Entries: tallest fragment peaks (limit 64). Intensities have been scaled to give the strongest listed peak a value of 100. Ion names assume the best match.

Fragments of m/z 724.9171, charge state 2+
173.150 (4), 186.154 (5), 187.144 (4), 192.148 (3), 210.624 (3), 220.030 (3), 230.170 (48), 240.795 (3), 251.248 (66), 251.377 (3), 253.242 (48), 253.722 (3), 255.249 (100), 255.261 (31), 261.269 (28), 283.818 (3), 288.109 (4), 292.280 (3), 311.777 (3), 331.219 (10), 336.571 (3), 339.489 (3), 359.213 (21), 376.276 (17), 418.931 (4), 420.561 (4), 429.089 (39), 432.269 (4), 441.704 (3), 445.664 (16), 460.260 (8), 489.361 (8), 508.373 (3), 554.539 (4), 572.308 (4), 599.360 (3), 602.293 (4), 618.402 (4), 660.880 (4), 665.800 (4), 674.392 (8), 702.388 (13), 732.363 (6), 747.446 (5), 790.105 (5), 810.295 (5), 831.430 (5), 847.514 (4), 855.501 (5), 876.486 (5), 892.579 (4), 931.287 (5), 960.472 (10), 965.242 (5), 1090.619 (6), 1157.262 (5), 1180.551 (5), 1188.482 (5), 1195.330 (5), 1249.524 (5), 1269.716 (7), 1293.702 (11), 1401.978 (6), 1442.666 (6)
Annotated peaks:
| m/z | ion |
|---|---|
| 376.276 | y1+ +K(tmt) |
| 489.361 | y2+ +I |
| 618.402 | y3+ +E |
| 747.446 | y4+ +E |
| 876.486 | y5+ +E |
| 1090.619 | y7+ +TL |
| 359.213 | b1+ +(tmt)-E |
| 460.260 | b2+ +T |
| 702.388 | b4+ +LE |
| 831.430 | b5+ +E |
| 960.472 | b6+ +E |
| 331.219 | a1+ |
| 432.269 | a2+ |
| 674.392 | a4+ |
| 230.170 | intact tag |
Top hit: (tmt)-ETLEEEIK(tmt) (99%)
Modified residues: a TMT 6/10/11-plex tag on the N-terminus and a TMT 6/10/11-plex tag on K8
Formula: C58[13C]8H111N11[15N]2O22
Theoretical neutral mass: 1447.8176 Da
Share of listed intensity explained: 25%
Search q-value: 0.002
Taxon: Cyprinodon variegatus
Precursor neutral mass: 1447.820 Da
Residues the ladder does not order: none

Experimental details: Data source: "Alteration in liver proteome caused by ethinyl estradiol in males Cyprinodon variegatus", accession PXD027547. The biological material was derived from Cyprinodon variegatus. Conditions of this sample: run type: fraction series; material: liver; sex: male; TMT mix: 5 ethinyl estradiol 100 ng/L pools and 5 solvent control (DMSO) pools; time: 7 days exposure. Cleavage enzyme: trypsin. Tandem mass spectra were obtained on LTQ Orbitrap Elite.